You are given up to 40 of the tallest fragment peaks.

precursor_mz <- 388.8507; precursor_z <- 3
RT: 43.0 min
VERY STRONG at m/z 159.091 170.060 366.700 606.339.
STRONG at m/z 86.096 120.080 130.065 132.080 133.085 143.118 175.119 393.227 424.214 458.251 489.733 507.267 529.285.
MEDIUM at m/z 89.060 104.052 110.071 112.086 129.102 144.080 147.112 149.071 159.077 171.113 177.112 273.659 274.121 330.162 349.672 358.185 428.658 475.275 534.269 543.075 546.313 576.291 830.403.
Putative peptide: WMDWASGRR
Probability correct: 99%
Other candidates: none
Chemical formula: C51H73N17O13S | Calculated monoisotopic mass: 1163.5294 Da | Mass error: +0.7 ppm | From protein: Transmembrane protein (TGME49_258870, S8F787) | Residues whose order the peaks leave open: S6-R8
Assignments: y1+ (175.119), y4+ (475.275), y5+ (546.313), y5++ (273.659), y6++ (366.700), y7++ (424.214), y8++ (489.733), y4-NH3+ (458.251), y5-NH3+ (529.285), y6-NH3++ (358.185), internal AS (159.077), imm(M) (104.052), imm(R-NH3) (112.086), imm(W) (159.091)

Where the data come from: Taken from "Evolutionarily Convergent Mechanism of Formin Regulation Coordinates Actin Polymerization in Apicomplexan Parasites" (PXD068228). Origin (species): Toxoplasma gondii ME49. Conditions of this sample: strain: ME49; extract: in-gel tryptic digest. Digestion protease: trypsin. These spectra were measured on Orbitrap Eclipse.